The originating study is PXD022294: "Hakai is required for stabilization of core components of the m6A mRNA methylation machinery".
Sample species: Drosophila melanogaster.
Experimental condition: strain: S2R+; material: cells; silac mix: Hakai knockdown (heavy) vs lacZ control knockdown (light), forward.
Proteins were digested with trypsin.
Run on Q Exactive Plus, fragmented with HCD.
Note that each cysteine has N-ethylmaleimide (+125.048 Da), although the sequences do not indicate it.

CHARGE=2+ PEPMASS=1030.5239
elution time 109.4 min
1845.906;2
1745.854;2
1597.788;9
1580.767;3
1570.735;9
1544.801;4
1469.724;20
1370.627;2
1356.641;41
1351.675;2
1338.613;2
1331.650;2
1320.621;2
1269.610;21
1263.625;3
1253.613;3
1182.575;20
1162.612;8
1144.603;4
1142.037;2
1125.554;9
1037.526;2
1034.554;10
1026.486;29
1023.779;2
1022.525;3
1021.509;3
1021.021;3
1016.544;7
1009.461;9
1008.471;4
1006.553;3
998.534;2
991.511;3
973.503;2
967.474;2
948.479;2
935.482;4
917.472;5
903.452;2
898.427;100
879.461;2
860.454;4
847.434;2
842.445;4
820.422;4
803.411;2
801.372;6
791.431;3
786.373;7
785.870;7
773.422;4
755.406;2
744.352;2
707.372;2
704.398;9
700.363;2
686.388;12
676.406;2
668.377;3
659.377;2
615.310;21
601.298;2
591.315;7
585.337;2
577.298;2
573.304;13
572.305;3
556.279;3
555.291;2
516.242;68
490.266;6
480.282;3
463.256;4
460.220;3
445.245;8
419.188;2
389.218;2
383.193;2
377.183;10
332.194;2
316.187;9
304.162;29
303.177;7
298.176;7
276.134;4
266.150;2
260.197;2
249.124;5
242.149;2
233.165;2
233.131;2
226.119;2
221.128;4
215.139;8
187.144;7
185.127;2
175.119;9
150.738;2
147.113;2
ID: TITFQLSSGVQPGEVPDER, 99%
Molecular formula: C89H142N24O32 | Calculated monoisotopic mass: 2059.0222 Da | Mass error: +5.4 ppm | Explained intensity: 82% | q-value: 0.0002 | Taxon: Drosophila melanogaster
Annotation: 175.12 is y1, 187.14 is a2, 215.14 is b2, 221.13 is int. TF-CO, 226.12 is int. QP, 242.15 is int. QL, 249.12 is int. TF, 276.13 is int. FQ, 298.18 is b3-H2O, 304.16 is y2, 316.19 is b3, 377.18 is int. TFQ, 383.19 is int. PGEV, 389.22 is int. FQL, 419.19 is y3, 445.25 is b4-H2O, 463.26 is b4, 490.27 is int. ITFQ, 516.24 is y4, 573.30 is b5-H2O, 591.32 is b5, 615.31 is y5, 676.41 is a6, 686.39 is b6-H2O, 704.40 is b6, 744.35 is y6, 773.42 is b7-H2O, 791.43 is b7, 801.37 is y7, 860.45 is b8-H2O, 898.43 is y8, 917.47 is b9-H2O, 935.48 is b9, 1006.55 is a10, 1008.47 is y9-H2O, 1009.46 is y9-NH3, 1016.54 is b10-H2O, 1021.51 is parent-H2O²⁺, 1026.49 is y9, 1034.55 is b10, 1125.55 is y10, 1144.60 is b11-H2O, 1162.61 is b11, 1182.58 is y11, 1269.61 is y12, 1356.64 is y13, 1469.72 is y14, 1544.80 is b15, 1580.77 is y15-NH3, 1597.79 is y15, 1845.91 is y17